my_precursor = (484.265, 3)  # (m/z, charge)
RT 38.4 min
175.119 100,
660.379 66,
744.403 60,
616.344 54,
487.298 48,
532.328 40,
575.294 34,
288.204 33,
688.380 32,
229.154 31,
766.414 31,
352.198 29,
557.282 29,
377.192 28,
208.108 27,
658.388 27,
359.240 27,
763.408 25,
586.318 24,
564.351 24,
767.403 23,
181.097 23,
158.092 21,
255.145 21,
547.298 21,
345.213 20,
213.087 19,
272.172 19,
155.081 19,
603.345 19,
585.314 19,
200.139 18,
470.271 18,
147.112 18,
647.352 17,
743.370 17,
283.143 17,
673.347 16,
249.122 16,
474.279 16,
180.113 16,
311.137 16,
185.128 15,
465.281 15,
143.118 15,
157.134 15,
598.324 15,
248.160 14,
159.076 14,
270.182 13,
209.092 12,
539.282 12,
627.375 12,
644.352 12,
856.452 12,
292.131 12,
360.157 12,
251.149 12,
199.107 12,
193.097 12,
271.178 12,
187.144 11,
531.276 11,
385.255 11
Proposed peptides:
  GYRPTIFEQAIR: 0.99
Formula: C66H103N19O18
Intensity explained: 39%
Species: Madurella mycetomatis
Order not fixed by the main ion series: G1-R3, P4-T5
Annotated peaks: 158.092 = y1-NH3+ | 175.119 = y1+ | 193.097 = a2+ | 271.178 = y2-NH3+ | 288.204 = y2+ | 359.240 = y3+ | 377.192 = b3+ | 470.271 = y4-NH3+ | 487.298 = y4+ | 547.298 = a5+ | 557.282 = b5-H2O+ | 575.294 = b5+ | 598.324 = y5-H2O+ | 616.344 = y5+ | 660.379 = a6+ | 688.380 = b6+ | 763.408 = y6+

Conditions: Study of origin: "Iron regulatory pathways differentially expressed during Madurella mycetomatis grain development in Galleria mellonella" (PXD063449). This sample is of Madurella mycetomatis origin. Mycelia grown 7 days in iron-deplete medium, ground in liquid nitrogen, SDS lysis, FASP tryptic digest; 250 ng peptides on Dionex RSLCnano with Q Exactive, 2 h 13 min gradient, Top15 DDA; Proteome Discoverer search. Conditions of this sample: strain: MM55; material: mycelia; treatment: iron limitation; time: 7 days; medium: iron-deplete yeast nitrogen base with glucose and glutamine, pH 6.5; extract: SDS lysate, FASP tryptic digest. For digestion, trypsin was used. For these measurements the instrument was Q Exactive and fragmentation was done by HCD.